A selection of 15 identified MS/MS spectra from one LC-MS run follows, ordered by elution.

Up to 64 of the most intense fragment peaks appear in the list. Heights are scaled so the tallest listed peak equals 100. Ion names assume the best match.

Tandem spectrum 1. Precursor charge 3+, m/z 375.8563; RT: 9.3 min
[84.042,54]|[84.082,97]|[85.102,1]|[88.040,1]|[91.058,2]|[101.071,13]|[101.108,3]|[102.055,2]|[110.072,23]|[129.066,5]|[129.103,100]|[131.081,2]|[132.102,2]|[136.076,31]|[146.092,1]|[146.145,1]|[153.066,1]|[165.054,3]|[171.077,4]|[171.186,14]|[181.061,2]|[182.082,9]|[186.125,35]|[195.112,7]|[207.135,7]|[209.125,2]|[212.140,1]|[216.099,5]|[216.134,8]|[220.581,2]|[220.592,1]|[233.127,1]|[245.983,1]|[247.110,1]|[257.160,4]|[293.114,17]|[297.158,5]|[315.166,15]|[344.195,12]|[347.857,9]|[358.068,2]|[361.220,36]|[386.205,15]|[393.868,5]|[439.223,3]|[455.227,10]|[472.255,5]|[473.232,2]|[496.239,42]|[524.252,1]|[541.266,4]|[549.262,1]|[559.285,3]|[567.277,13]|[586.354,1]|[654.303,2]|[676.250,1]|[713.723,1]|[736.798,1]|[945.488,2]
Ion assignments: y1 +Y at 182.082; y3 +KE at 439.223; y4 +G at 496.239; y5 +A at 567.277; y6 +S at 654.303; b2 +KS at 216.134; b3 +Q at 344.195; b4 +Q at 472.255; b5 +S at 559.285; y2-H2O at 293.114; y5-H2O at 549.262; b4-NH3 at 455.227; b5-H2O at 541.266; a1 at 101.108; int(SAG) at 216.099; int(AGK) at 257.160; int(GKE-H2O) at 297.158; int(GKE) at 315.166; int(AGKE) at 386.205; immonium K-NH3 at 84.082; immonium Q at 101.071; immonium E at 102.055; immonium Y at 136.076
Top hit: KSQQSAGKEY (very high)
Mods: none
Precursor error: +0.8 ppm
Taxon: Homo sapiens
Measured neutral mass: 1124.547 Da
Order taken from the database: K1-S2, K8-E9

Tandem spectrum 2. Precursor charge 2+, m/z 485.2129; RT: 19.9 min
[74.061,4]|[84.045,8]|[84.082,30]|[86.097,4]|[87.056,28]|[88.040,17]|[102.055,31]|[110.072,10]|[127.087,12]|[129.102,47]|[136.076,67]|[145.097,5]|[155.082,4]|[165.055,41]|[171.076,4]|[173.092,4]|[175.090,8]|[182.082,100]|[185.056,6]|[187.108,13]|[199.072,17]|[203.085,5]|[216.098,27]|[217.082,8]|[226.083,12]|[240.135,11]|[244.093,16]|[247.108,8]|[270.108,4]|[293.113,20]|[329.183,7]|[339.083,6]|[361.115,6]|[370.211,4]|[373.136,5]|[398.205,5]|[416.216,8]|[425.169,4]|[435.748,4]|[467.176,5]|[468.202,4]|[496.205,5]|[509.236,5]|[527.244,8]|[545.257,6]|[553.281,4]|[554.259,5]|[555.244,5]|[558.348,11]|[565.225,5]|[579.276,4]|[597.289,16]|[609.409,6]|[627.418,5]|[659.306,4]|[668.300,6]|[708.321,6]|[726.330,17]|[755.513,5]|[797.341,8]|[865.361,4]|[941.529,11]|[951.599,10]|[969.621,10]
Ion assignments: y1 +Y at 182.082; y5 at 597.289; y6 +E at 726.330; b2 +NE at 244.093; b3 +E at 373.136; b6 +KAS at 659.306; y2-H2O at 293.113; y5-H2O at 579.276; y6-H2O at 708.321; b2-H2O at 226.083; b5-H2O at 554.259; b5-NH3 at 555.244; a1 at 87.056; a2 at 216.098; int(SE-H2O) at 199.072; int(SE) at 217.082; int(EKA) at 329.183; int(EKAS) at 416.216; immonium E-H2O at 84.045; immonium K-NH3 at 84.082; immonium E at 102.055; immonium Y at 136.076
Top hit: NEEKASEY (high)
Mods: none
Precursor error: +2.6 ppm
Taxon: Homo sapiens
Measured neutral mass: 968.411 Da
Order taken from the database: N1-E2, K4-S6

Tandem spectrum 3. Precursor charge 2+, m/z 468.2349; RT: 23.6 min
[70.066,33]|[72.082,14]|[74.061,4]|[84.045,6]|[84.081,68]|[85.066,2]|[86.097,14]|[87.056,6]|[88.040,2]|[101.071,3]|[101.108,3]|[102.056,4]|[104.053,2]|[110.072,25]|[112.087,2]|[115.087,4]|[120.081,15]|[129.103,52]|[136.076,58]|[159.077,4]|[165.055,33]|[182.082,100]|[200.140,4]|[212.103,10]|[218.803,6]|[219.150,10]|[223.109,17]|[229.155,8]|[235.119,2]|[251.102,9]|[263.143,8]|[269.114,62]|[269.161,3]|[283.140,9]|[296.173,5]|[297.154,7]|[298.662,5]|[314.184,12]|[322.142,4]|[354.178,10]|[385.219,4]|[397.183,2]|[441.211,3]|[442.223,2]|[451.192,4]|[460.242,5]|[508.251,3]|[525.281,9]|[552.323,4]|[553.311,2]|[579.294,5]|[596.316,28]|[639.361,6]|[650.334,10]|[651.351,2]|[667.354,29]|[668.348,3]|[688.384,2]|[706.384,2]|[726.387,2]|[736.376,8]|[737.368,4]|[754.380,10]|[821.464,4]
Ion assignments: y1 +Y at 182.082; y2 +S at 269.114; b2 +KA at 200.140; b3 +N at 314.184; b5 +PN at 525.281; b5++ at 263.143; b6 +A at 596.316; b6++ at 298.662; b7 +A at 667.354; b8 +S at 754.380; y2-H2O at 251.102; y3-H2O at 322.142; b3-H2O at 296.173; b3-NH3 at 297.154; b5-NH3 at 508.251; b6-NH3 at 579.294; b8-H2O at 736.376; a1 at 101.108; a7 at 639.361; a8 at 726.387; int(AS) at 159.077; int(NP) at 212.103; int(ANP) at 283.140; int(PNAA) at 354.178; int(ANPN) at 397.183; int(PNAAS) at 441.211; immonium P at 70.066; immonium K-NH3 at 84.081; immonium N at 87.056; immonium Y at 136.076
Top hit: KANPNAASY (very high)
Mods: none
Precursor error: +4.7 ppm
Taxon: Homo sapiens
Measured neutral mass: 934.455 Da
Order taken from the database: K1-A2, P4-N5

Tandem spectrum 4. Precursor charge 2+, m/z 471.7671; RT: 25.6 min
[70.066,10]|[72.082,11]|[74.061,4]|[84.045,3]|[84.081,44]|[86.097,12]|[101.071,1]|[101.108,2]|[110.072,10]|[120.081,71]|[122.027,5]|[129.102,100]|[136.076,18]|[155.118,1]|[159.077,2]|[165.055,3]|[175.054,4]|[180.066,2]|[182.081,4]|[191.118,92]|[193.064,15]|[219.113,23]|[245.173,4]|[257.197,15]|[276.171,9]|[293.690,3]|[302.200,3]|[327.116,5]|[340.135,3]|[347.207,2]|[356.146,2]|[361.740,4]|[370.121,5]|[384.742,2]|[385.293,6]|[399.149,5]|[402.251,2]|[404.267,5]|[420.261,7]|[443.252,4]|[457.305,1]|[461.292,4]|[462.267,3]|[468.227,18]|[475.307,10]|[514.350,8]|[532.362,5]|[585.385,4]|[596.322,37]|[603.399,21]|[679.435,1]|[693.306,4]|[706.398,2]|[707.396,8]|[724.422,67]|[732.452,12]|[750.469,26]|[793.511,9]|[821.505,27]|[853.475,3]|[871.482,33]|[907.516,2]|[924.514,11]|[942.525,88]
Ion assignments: y1 +C at 122.027; y2 +A at 193.064; y3 +F at 340.135; y4 +K at 468.227; y5 +K at 596.322; y6 +K at 724.422; y7 +F at 871.482; b2 +AF at 219.113; b3 +K at 347.207; b4 +K at 475.307; b5 +K at 603.399; b5++ at 302.200; b6 +F at 750.469; b7 +A at 821.505; y2-H2O at 175.054; y6-NH3 at 707.396; b5-H2O at 585.385; b5-NH3++ at 293.690; b6-H2O at 732.452; b7-H2O++ at 402.251; a2 at 191.118; a7 at 793.511; p at 942.525; int(KK) at 257.197; int(FK) at 276.171; int(KKK) at 385.293; int(FKK) at 404.267; int(FKKK) at 532.362; immonium K-NH3 at 84.081; immonium K at 101.108; immonium F at 120.081
Top hit: AFKKKFAC (very high)
Mods: none
Precursor error: +4.2 ppm
Measured neutral mass: 941.520 Da
Order taken from the database: none

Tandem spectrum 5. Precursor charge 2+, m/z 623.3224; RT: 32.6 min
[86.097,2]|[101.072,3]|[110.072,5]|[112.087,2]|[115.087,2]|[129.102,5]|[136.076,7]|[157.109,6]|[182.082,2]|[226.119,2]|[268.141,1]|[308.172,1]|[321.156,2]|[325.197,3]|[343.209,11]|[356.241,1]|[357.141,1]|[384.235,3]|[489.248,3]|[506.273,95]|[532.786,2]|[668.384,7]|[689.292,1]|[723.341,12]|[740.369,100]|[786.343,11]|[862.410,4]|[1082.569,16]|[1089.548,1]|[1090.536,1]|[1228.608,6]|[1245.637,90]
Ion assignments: y1 +Y at 182.082; y4 +PAR at 506.273; y8 at 862.410; y10 +QV at 1089.548; b3 +RQV at 384.235; b7 at 740.369; b10++ +PAR at 532.786; y2-NH3 at 321.156; y4-NH3 at 489.248; b2-NH3 at 268.141; b7-NH3 at 723.341; a3 at 356.241; p at 1245.637; int(PAR) at 325.197; int(PGSD) at 357.141; immonium Q at 101.072; immonium R-NH3 at 112.087; immonium Y at 136.076
Top hit: RQVPGSDPARY (high)
Mods: none
Precursor error: +3.3 ppm
Taxon: Homo sapiens
Measured neutral mass: 1244.630 Da
Order taken from the database: Q2-V3, P4-D7, P8-R10

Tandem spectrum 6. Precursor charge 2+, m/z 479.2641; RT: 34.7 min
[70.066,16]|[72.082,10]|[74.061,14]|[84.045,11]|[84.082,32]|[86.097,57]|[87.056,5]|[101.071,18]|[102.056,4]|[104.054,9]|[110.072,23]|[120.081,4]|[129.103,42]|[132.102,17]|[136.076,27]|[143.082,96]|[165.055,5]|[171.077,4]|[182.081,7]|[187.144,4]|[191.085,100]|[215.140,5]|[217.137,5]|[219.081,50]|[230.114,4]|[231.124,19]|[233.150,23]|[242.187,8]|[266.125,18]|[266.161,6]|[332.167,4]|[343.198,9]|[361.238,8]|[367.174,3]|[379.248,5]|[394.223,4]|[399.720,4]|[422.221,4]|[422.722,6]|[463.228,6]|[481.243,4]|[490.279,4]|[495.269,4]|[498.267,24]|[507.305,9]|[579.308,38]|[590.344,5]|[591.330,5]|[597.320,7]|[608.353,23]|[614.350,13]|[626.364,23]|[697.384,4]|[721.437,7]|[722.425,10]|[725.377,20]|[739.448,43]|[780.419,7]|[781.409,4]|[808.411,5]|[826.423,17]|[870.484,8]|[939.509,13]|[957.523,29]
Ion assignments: y1 +L at 132.102; y2 +T at 233.150; y4 +HQ at 498.267; y5 +K at 626.364; y6 +L at 739.448; y7 +M at 870.484; b2 +SM at 219.081; b3 +L at 332.167; b5 +KH at 597.320; b6 +Q at 725.377; b7 +T at 826.423; y2-H2O at 215.140; y3-H2O at 343.198; y4-NH3 at 481.243; y5-H2O at 608.353; y6-H2O at 721.437; y6-NH3 at 722.425; b5-H2O at 579.308; b7-H2O at 808.411; a2 at 191.085; a6 at 697.384; p at 957.523; int(QT) at 230.114; int(LK) at 242.187; int(HQ) at 266.125; int(KH) at 266.161; int(HQT) at 367.174; int(LKH) at 379.248; int(KHQ) at 394.223; int(KHQT) at 495.269; int(LKHQ) at 507.305; immonium T at 74.061; immonium Q-NH3 at 84.045; immonium K-NH3 at 84.082; immonium L/I at 86.097; immonium Q at 101.071; immonium M at 104.054; immonium H at 110.072
Top hit: SMLKHQTL (very high)
Mods: none
Precursor error: +2.4 ppm
Taxon: Homo sapiens
Measured neutral mass: 956.514 Da
Order taken from the database: none

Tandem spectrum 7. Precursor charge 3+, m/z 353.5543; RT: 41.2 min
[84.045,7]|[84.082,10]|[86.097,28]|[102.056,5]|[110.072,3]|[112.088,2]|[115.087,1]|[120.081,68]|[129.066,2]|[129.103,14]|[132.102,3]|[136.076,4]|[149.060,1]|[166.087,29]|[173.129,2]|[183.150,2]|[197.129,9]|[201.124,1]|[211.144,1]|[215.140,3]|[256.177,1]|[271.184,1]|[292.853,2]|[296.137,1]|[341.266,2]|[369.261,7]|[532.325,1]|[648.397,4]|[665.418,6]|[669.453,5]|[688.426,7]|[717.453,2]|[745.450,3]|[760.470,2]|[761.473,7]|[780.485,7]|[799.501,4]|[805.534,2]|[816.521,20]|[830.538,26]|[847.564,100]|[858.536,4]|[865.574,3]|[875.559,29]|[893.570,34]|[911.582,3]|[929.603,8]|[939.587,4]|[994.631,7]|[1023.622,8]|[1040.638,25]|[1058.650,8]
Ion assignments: y1 +F at 166.087; y4 +RPL at 532.325; y5 +R at 688.426; y6 +K at 816.521; y7 +I at 929.603; b6 at 780.485; b7 +L at 893.570; y6-NH3 at 799.501; b5-H2O at 665.418; b7-H2O at 875.559; a1 at 102.056; a2 at 215.140; a7 at 865.574; p at 1058.650; int(PL-CO) at 183.150; int(PL) at 211.144; immonium E-H2O at 84.045; immonium K-NH3 at 84.082; immonium L/I at 86.097; immonium R-NH3 at 112.088; immonium F at 120.081
Top hit: EIKRRPLF (very high)
Mods: none
Precursor error: +1.3 ppm
Taxon: Homo sapiens
Measured neutral mass: 1057.641 Da
Order taken from the database: R5-P6

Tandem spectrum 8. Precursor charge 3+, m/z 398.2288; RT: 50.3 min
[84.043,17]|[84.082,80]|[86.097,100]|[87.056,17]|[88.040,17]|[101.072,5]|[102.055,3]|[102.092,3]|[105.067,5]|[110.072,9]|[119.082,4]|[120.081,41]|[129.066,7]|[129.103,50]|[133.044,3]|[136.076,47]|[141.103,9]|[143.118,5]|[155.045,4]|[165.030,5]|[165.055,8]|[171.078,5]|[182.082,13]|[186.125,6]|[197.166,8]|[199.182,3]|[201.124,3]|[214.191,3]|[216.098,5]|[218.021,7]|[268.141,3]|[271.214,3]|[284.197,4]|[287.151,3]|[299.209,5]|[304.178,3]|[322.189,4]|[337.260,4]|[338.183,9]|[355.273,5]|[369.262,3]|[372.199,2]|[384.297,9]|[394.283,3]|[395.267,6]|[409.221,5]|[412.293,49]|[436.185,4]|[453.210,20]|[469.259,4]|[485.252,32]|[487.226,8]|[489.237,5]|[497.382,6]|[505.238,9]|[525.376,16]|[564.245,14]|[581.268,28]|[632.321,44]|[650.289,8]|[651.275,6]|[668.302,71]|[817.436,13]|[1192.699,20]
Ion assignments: y1 +Y at 182.082; y3 +RD at 453.210; y4 +Q at 581.268; y5 +S at 668.302; b3 +KLI at 355.273; b4 +G at 412.293; b5 +I at 525.376; y3-NH3 at 436.185; y4-NH3 at 564.245; y5-H2O at 650.289; y5-NH3 at 651.275; b3-H2O at 337.260; b4-H2O at 394.283; b4-NH3 at 395.267; a2 at 214.191; a4 at 384.297; a5 at 497.382; int(IS) at 201.124; int(SQ) at 216.098; int(LIG) at 284.197; int(SQR) at 372.199; int(SQRD) at 487.226; immonium Q-NH3 at 84.043; immonium K-NH3 at 84.082; immonium L/I at 86.097; immonium D at 88.040; immonium Q at 101.072; immonium Y at 136.076
Top hit: KLIGISQRDY (very high)
Mods: none
Precursor error: +2.8 ppm
Taxon: Homo sapiens
Measured neutral mass: 1191.665 Da
Order taken from the database: K1-I3, R8-D9

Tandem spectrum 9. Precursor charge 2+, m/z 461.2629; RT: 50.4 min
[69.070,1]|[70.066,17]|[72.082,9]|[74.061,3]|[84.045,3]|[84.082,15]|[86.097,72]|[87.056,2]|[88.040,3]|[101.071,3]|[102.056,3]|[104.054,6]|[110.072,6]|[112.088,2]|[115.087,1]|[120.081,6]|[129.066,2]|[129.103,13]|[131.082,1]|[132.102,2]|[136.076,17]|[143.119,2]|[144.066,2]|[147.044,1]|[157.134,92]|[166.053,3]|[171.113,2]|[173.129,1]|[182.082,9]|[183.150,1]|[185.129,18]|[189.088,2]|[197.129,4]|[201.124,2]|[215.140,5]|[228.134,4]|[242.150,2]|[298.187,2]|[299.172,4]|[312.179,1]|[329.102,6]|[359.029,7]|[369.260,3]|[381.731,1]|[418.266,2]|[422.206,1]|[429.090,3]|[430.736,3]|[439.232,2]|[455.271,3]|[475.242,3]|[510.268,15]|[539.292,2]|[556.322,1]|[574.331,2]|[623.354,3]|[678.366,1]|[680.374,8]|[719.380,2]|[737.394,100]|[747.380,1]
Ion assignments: y1 +Y at 182.082; y3 +RT at 439.232; y4 +A at 510.268; y5 +I at 623.354; y5++ at 312.179; y6 +G at 680.374; y7 +G at 737.394; b2 +AI at 185.129; b3 +G at 242.150; b4 +G at 299.172; y3-NH3 at 422.206; y7-H2O at 719.380; a2 at 157.134; int(IG-CO) at 143.119; int(IG) at 171.113; int(IGG) at 228.134; immonium T at 74.061; immonium L/I at 86.097; immonium R-NH3 at 112.088; immonium Y at 136.076
Top hit: AIGGIARTY (very high)
Mods: none
Precursor error: +3.6 ppm
Taxon: Homo sapiens
Measured neutral mass: 920.511 Da
Order taken from the database: A1-I2, R7-T8

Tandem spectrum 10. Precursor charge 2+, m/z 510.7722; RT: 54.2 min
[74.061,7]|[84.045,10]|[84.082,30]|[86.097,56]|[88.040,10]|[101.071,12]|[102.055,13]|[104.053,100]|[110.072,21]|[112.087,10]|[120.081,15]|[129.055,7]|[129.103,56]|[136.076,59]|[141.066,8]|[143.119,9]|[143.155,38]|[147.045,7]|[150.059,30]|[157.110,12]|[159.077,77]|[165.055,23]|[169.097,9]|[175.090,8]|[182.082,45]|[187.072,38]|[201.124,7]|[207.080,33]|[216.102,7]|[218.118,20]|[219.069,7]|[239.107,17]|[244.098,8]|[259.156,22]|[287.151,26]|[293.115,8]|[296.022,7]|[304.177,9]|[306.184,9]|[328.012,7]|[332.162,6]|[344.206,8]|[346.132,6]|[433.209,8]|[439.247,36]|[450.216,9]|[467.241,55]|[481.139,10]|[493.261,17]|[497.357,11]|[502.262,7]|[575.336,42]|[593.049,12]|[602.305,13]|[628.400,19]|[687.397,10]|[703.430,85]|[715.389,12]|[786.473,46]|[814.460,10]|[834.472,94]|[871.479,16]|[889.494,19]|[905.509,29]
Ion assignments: y1 +M at 150.059; y2 +G at 207.080; y5 +RIV at 575.336; y6 +K at 703.430; y7 +M at 834.472; y8 +A at 905.509; b2 +DA at 187.072; b5 +MKR at 602.305; b6 +I at 715.389; b7 +V at 814.460; b8 +G at 871.479; a1 at 88.040; a2 at 159.077; a6 at 687.397; a7 at 786.473; p-NH3++ at 502.262; int(KRIV) at 497.357; immonium K-NH3 at 84.082; immonium L/I at 86.097; immonium M at 104.053; immonium R-NH3 at 112.087
Top hit: DAMKRIVGM (very high)
Mods: none
Precursor error: +4.2 ppm
Taxon: Homo sapiens
Measured neutral mass: 1019.530 Da
Order taken from the database: none

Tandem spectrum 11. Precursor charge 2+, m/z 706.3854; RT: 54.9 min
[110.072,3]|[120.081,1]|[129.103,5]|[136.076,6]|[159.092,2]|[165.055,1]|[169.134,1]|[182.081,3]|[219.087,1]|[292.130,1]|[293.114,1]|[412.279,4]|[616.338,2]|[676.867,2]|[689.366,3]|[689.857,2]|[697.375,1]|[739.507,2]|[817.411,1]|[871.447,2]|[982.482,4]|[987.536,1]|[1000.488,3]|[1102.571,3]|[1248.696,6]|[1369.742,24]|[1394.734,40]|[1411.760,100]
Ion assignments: y1 +Y at 182.081; y6 at 871.447; y7 +E at 1000.488; b3 +RVR at 412.279; y7-H2O at 982.482; p-H2O++ at 697.375; p at 1411.760; immonium Y at 136.076; immonium W at 159.092
Top hit: RVRELYRAWY (high)
Mods: none
Precursor error: +3.0 ppm
Taxon: Homo sapiens
Measured neutral mass: 1410.756 Da
Order taken from the database: R1-R3, L5-W9

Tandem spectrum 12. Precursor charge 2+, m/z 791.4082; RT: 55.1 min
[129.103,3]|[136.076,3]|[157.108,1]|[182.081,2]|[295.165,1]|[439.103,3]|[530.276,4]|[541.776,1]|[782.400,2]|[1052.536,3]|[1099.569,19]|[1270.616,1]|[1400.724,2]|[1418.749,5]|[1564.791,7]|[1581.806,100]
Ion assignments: y1 +Y at 182.081; y2 +L at 295.165; y9 at 1052.536; b4 at 530.276; b9 at 1099.569; b12 +TSL at 1400.724; b9-NH3++ at 541.776; b11-NH3 at 1270.616; p-H2O++ at 782.400; p at 1581.806; immonium Y at 136.076
Top hit: RMIEQRAVDTSLY (high)
Mods: none
Precursor error: +2.4 ppm
Taxon: Homo sapiens
Measured neutral mass: 1580.802 Da
Order taken from the database: R1-E4, Q5-D9, T10-S11

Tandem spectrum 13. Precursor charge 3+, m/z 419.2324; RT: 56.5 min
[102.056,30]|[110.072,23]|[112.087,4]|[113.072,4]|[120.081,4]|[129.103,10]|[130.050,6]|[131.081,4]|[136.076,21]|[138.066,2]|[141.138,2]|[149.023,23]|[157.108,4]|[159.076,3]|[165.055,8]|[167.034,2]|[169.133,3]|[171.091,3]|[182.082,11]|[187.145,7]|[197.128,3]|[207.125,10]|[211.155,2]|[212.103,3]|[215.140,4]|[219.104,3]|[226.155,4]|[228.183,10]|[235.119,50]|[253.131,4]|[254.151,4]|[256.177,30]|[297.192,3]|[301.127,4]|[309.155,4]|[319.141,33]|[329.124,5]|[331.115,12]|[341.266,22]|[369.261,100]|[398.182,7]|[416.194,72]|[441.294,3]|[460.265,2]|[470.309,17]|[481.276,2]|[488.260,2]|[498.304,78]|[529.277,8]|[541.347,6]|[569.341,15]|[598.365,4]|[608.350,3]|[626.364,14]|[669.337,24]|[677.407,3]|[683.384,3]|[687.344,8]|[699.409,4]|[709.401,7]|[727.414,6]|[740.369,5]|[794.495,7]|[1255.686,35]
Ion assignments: y1 +Y at 182.082; y2 +H at 319.141; y3 +P at 416.194; y4 +L at 529.277; y6 +GT at 687.344; b2 +RV at 256.177; b3 +L at 369.261; b4 +E at 498.304; b5 +A at 569.341; b6 +G at 626.364; b7 +T at 727.414; y2-H2O at 301.127; y3-H2O at 398.182; y6-H2O at 669.337; y7-H2O at 740.369; b4-NH3 at 481.276; b6-H2O at 608.350; b7-H2O at 709.401; a2 at 228.183; a3 at 341.266; a4 at 470.309; a5 at 541.347; a6 at 598.365; p at 1255.686; int(GT-CO) at 131.081; int(GT) at 159.076; int(TL-CO) at 187.145; int(TL-H2O) at 197.128; int(PH-CO) at 207.125; int(TL) at 215.140; int(PH) at 235.119; immonium E at 102.056; immonium H at 110.072; immonium R-NH3 at 112.087; immonium Y at 136.076
Top hit: RVLEAGTLPHY (very high)
Mods: none
Precursor error: +2.6 ppm
Taxon: Homo sapiens
Measured neutral mass: 1254.675 Da
Order taken from the database: R1-V2

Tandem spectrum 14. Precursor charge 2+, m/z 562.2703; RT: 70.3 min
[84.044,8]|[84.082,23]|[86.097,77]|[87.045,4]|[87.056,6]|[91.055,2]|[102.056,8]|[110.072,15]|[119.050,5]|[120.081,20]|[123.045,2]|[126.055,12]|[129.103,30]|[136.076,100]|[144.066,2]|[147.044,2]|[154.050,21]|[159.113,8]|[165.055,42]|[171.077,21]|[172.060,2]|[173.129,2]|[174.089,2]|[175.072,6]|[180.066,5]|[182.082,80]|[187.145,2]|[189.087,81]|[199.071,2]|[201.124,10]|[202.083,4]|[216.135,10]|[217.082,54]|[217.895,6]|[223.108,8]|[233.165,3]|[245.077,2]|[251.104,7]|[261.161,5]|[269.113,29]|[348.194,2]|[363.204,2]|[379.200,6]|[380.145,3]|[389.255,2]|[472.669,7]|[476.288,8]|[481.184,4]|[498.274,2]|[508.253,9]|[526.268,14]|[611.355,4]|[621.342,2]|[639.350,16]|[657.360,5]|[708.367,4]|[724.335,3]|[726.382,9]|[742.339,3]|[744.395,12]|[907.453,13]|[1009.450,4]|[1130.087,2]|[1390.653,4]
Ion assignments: y1 +Y at 182.082; y2 +S at 269.113; y5 +KFL at 657.360; y6 +S at 744.395; y7 +Y at 907.453; b2 +SE at 217.082; b3 +Y at 380.145; b6 +SKF at 742.339; y2-H2O at 251.104; y5-H2O at 639.350; y6-H2O at 726.382; b2-H2O at 199.071; b6-H2O at 724.335; a2 at 189.087; int(LS-CO) at 173.129; int(LS) at 201.124; int(SK) at 216.135; int(FL-CO) at 233.165; int(FL) at 261.161; int(FLS) at 348.194; int(SKF) at 363.204; int(YSK) at 379.200; int(KFL) at 389.255; int(SKFL) at 476.288; int(YSKF) at 526.268; immonium E-H2O at 84.044; immonium K-NH3 at 84.082; immonium L/I at 86.097; immonium E at 102.056; immonium F at 120.081; immonium Y at 136.076
Top hit: SEYSKFLSY (very high)
Mods: none
Precursor error: +2.4 ppm
Taxon: Homo sapiens
Measured neutral mass: 1122.526 Da
Order taken from the database: S1-E2, K5-F6

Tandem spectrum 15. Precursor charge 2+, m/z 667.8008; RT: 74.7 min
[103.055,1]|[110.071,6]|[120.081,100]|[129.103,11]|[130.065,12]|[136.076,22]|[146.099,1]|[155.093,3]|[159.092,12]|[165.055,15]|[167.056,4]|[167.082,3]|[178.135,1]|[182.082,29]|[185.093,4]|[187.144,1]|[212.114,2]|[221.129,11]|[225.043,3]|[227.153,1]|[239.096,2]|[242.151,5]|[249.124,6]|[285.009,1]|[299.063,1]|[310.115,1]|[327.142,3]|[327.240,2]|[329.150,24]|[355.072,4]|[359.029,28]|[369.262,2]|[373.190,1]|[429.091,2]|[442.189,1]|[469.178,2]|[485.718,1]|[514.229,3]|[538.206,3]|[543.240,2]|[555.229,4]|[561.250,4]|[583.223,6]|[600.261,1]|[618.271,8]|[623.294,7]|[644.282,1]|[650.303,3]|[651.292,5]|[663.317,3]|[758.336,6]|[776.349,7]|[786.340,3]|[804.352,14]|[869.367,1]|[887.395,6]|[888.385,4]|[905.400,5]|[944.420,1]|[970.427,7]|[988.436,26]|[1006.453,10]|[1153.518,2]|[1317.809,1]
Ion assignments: y1 +Y at 182.082; y2 +F at 329.150; b5 at 561.250; b6 +G at 618.271; b7 +W at 804.352; b8 +T at 905.400; b9 +T at 1006.453; b10 +F at 1153.518; b4-H2O at 442.189; b5-H2O at 543.240; b6-H2O at 600.261; b7-H2O at 786.340; b8-H2O at 887.395; b9-H2O at 988.436; int(TF-CO) at 221.129; int(TF) at 249.124; immonium F at 120.081; immonium Y at 136.076; immonium W at 159.092
Top hit: KSDETGWTTFY (very high)
Mods: none
Precursor error: +3.3 ppm
Taxon: Homo sapiens
Measured neutral mass: 1333.587 Da
Order taken from the database: K1-T5

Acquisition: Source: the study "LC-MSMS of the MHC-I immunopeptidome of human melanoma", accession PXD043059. The material is from Homo sapiens. The sample: extract: MHC class I immunoprecipitated peptides. Digestion: none; peptides measured without protease treatment. Acquisition instrument: orbitrap.